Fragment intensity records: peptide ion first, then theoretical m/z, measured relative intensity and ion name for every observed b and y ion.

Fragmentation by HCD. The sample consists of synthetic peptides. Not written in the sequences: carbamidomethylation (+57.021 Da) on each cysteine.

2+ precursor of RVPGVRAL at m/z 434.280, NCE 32
1) 132.1019 / 12 <y1>
2) 203.1390 / 11 <y2>
3) 256.1768 / 22 <b2>
4) 306.6950 / 18 <y6 2+>
5) 333.2139 / 37 <b6 2+>
6) 359.2401 / 2 <y3>
7) 368.7325 / 6 <b7 2+>
8) 410.2510 / 24 <b4>
9) 458.3085 / 2 <y4>
10) 509.3195 / 22 <b5>
11) 515.3300 / 8 <y5>
12) 612.3828 / 100 <y6>
13) 711.4512 / 26 <y7>

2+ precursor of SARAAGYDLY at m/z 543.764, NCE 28
1) 182.0812 / 42 <y1>
2) 295.1652 / 16 <y2>
3) 315.1775 / 1 <b3>
4) 339.1719 / 1 <b7 2+>
5) 386.2146 / 1 <b4>
6) 396.6854 / 19 <b8 2+>
7) 453.2274 / 3 <b9 2+>
8) 457.2518 / 6 <b5>
9) 514.2732 / 4 <b6>
10) 677.3365 / 11 <b7>
11) 792.3635 / 100 <b8>
12) 905.4476 / 41 <b9>

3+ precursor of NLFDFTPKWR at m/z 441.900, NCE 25
1) 175.1190 / 2 <y1>
2) 228.1343 / 9 <b2>
3) 293.6766 / 6 <y4 2+>
4) 344.2005 / 6 <y5 2+>
5) 361.1983 / 3 <y2>
6) 375.2027 / 1 <b3>
7) 417.7347 / 17 <y6 2+>
8) 475.2481 / 45 <y7 2+>
9) 489.2932 / 1 <y3>
10) 548.7823 / 100 <y8 2+>
11) 586.3460 / 24 <y4>
12) 605.3244 / 9 <y9 2+>
13) 687.3937 / 6 <y5>
14) 834.4621 / 5 <y6>
15) 949.4890 / 3 <y7>

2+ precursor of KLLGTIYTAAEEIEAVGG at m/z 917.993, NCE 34
1) 133.0608 / 7 <y2>
2) 232.1292 / 22 <y3>
3) 242.1863 / 4 <b2>
4) 303.1663 / 4 <y4>
5) 355.2704 / 14 <b3>
6) 412.2918 / 3 <b4>
7) 481.2895 / 11 <b9 2+>
8) 513.3395 / 17 <b5>
9) 516.8080 / 21 <b10 2+>
10) 581.3293 / 37 <b11 2+>
11) 626.4236 / 35 <b6>
12) 645.8506 / 55 <b12 2+>
13) 702.3926 / 6 <b13 2+>
14) 789.4869 / 24 <b7>
15) 890.5346 / 22 <b8>
16) 961.5717 / 53 <b9>
17) 1032.6088 / 56 <b10>
18) 1161.6514 / 51 <b11>
19) 1290.6940 / 100 <b12>
20) 1403.7781 / 10 <b13>

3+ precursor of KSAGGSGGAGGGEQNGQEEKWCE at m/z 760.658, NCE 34
1) 148.0604 / 46 <y1>
2) 216.1343 / 8 <b2>
3) 287.1714 / 8 <b3>
4) 301.6483 / 2 <b8 2+>
5) 308.0911 / 100 <y2>
6) 337.1668 / 6 <b9 2+>
7) 344.1928 / 6 <b4>
8) 365.6776 / 12 <b10 2+>
9) 394.1883 / 8 <b11 2+>
10) 401.2143 / 9 <b5>
11) 422.6990 / 9 <b12 2+>
12) 487.2203 / 13 <b13 2+>
13) 488.2463 / 12 <b6>
14) 494.1704 / 23 <y3>
15) 545.2678 / 11 <b7>
16) 551.2496 / 6 <b14 2+>
17) 602.2892 / 23 <b8>
18) 608.2711 / 7 <b15 2+>
19) 622.2654 / 40 <y4>
20) 636.7818 / 18 <b16 2+>
21) 654.2697 / 1 <y10 2+>
22) 673.3264 / 40 <b9>
23) 700.8111 / 1 <b17 2+>
24) 730.3478 / 24 <b10>
25) 751.3079 / 23 <y5>
26) 765.3324 / 3 <b18 2+>
27) 787.3693 / 28 <b11>
28) 804.3232 / 2 <y14 2+>
29) 844.3907 / 36 <b12>
30) 880.3505 / 19 <y6>
31) 973.4333 / 41 <b13>
32) 986.9408 / 6 <b21 2+>
33) 1008.4091 / 2 <y7>
34) 1065.4305 / 10 <y8>
35) 1101.4919 / 12 <b14>
36) 1179.4735 / 6 <y9>
37) 1215.5349 / 4 <b15>
38) 1272.5563 / 2 <b16>

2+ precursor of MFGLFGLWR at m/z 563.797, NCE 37
1) 175.1190 / 46 <y1>
2) 279.1162 / 21 <b2>
3) 336.1376 / 37 <b3>
4) 339.6897 / 2 <y5 2+>
5) 361.1983 / 9 <y2>
6) 474.2823 / 4 <y3>
7) 531.3038 / 33 <y4>
8) 678.3722 / 55 <y5>
9) 791.4563 / 12 <y6>
10) 848.4777 / 100 <y7>
11) 995.5461 / 27 <y8>

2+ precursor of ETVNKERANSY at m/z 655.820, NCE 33
1) 182.0812 / 14 <y1>
2) 231.0975 / 26 <b2>
3) 269.1132 / 16 <y2>
4) 330.1660 / 6 <b3>
5) 429.2274 / 3 <b7 2+>
6) 434.2196 / 9 <y7 2+>
7) 464.7460 / 4 <b8 2+>
8) 491.2411 / 32 <y8 2+>
9) 521.7675 / 12 <b9 2+>
10) 540.7753 / 30 <y9 2+>
11) 565.2834 / 18 <b10 2+>
12) 591.2991 / 23 <y10 2+>
13) 610.2944 / 33 <y5>
14) 739.3369 / 67 <y6>
15) 857.4476 / 3 <b7>
16) 867.4319 / 48 <y7>
17) 928.4847 / 7 <b8>
18) 981.4749 / 100 <y8>
19) 1042.5276 / 6 <b9>
20) 1080.5432 / 32 <y9>

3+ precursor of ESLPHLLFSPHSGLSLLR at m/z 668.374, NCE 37
1) 175.1190 / 45 <y1>
2) 217.0819 / 19 <b2>
3) 288.2030 / 10 <y2>
4) 441.7614 / 28 <y8 2+>
5) 488.3191 / 12 <y4>
6) 490.2878 / 33 <y9 2+>
7) 564.2776 / 8 <b5>
8) 607.3380 / 11 <y11 2+>
9) 658.4246 / 44 <y6>
10) 677.3617 / 18 <b6>
11) 720.4221 / 18 <y13 2+>
12) 745.4567 / 100 <y7>
13) 790.4457 / 11 <b7>
14) 882.5156 / 33 <y8>
15) 979.5684 / 40 <y9>
16) 1024.5463 / 11 <b9>
17) 1066.6003 / 26 <y10>
18) 1213.6688 / 21 <y11>
19) 1326.7528 / 21 <y12>

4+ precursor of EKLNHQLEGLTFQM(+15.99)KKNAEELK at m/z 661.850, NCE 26
1) 147.1128 / 27 <y1>
2) 260.1969 / 47 <y2>
3) 371.2289 / 13 <b3>
4) 375.6983 / 20 <b6 2+>
5) 432.2403 / 20 <b7 2+>
6) 494.9255 / 7 <y12 3+>
7) 496.7616 / 27 <b8 2+>
8) 525.2723 / 13 <b9 2+>
9) 551.6274 / 13 <y14 3+>
10) 581.8144 / 13 <b10 2+>
11) 617.8267 / 7 <y10 2+>
12) 622.3307 / 20 <b5>
13) 632.3383 / 20 <b11 2+>
14) 675.0225 / 7 <y17 3+>
15) 691.3608 / 27 <y11 2+>
16) 703.3621 / 13 <y6>
17) 720.7088 / 20 <y18 3+>
18) 741.8847 / 73 <y12 2+>
19) 758.7231 / 27 <y19 3+>
20) 795.7338 / 20 <b20 3+>
21) 796.4178 / 67 <y20 3+>
22) 798.4267 / 20 <y13 2+>
23) 826.9374 / 100 <y14 2+>
24) 831.4570 / 7 <y7>
25) 833.4285 / 7 <b21 3+>
26) 843.4194 / 7 <b14 2+>
27) 891.4587 / 73 <y15 2+>
28) 948.0008 / 27 <y16 2+>
29) 1012.0301 / 7 <y17 2+>

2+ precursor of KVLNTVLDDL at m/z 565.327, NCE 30
1) 132.1019 / 75 <y1>
2) 247.1288 / 89 <y2>
3) 328.2105 / 9 <b6 2+>
4) 341.2547 / 20 <b3>
5) 362.1558 / 12 <y3>
6) 475.2399 / 18 <y4>
7) 556.3453 / 36 <b5>
8) 655.4138 / 92 <b6>
9) 768.4978 / 55 <b7>
10) 883.5247 / 61 <b8>
11) 998.5517 / 100 <b9>

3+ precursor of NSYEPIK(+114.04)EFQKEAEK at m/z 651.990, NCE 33
1) 147.1128 / 10 <y1>
2) 202.0822 / 15 <b2>
3) 276.1554 / 6 <y2>
4) 347.1925 / 9 <y3>
5) 365.1456 / 11 <b3>
6) 440.2322 / 2 <y7 2+>
7) 476.2351 / 7 <y4>
8) 494.1881 / 2 <b4>
9) 504.7535 / 1 <y8 2+>
10) 604.3301 / 8 <y5>
11) 625.8224 / 16 <y9 2+>
12) 682.3644 / 8 <y10 2+>
13) 730.8908 / 100 <y11 2+>
14) 732.3887 / 11 <y6>
15) 795.4121 / 10 <y12 2+>
16) 876.9438 / 10 <y13 2+>
17) 879.4570 / 9 <y7>
18) 920.4598 / 4 <y14 2+>
19) 1008.4996 / 11 <y8>
20) 1250.6376 / 9 <y9>
21) 1363.7216 / 2 <y10>
22) 1460.7744 / 3 <y11>

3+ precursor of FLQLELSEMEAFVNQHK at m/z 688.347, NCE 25
1) 147.1128 / 23 <y1>
2) 261.1598 / 54 <b2>
3) 389.2183 / 42 <b3>
4) 502.3024 / 12 <b4>
5) 526.2732 / 19 <y4>
6) 616.7900 / 10 <y10 2+>
7) 631.3450 / 11 <b5>
8) 660.3061 / 38 <y11 2+>
9) 716.8481 / 30 <y12 2+>
10) 772.4100 / 14 <y6>
11) 781.3694 / 44 <y13 2+>
12) 837.9114 / 84 <y14 2+>
13) 843.4471 / 17 <y7>
14) 901.9407 / 100 <y15 2+>
15) 958.4827 / 9 <y16 2+>
16) 958.9642 / 16 <b16 2+>
17) 972.4897 / 14 <y8>

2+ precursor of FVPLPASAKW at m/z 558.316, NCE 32
1) 205.0972 / 4 <y1>
2) 247.1441 / 12 <b2>
3) 330.1792 / 34 <y6 2+>
4) 333.1921 / 8 <y2>
5) 344.1969 / 2 <b3>
6) 386.7213 / 2 <y7 2+>
7) 404.2292 / 3 <y3>
8) 435.2476 / 8 <y8 2+>
9) 456.2711 / 4 <b9 2+>
10) 491.2613 / 6 <y4>
11) 562.2984 / 5 <y5>
12) 659.3511 / 100 <y6>
13) 772.4352 / 5 <y7>
14) 869.4880 / 37 <y8>

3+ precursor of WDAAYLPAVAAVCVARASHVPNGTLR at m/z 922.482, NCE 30
1) 175.1190 / 4 <y1>
2) 302.1135 / 5 <b2>
3) 373.1506 / 7 <b3>
4) 444.1878 / 3 <b4>
5) 607.2511 / 2 <b5>
6) 657.3679 / 2 <y6>
7) 720.3351 / 3 <b6>
8) 854.4572 / 2 <y16 2+>
9) 889.9758 / 6 <y17 2+>
10) 939.5099 / 2 <y18 2+>
11) 975.0285 / 3 <y19 2+>
12) 1023.5549 / 100 <y20 2+>
13) 1080.0969 / 23 <y21 2+>
14) 1161.6287 / 18 <y22 2+>
15) 1197.1472 / 9 <y23 2+>
16) 1232.6658 / 6 <y24 2+>
17) 1290.1792 / 3 <y25 2+>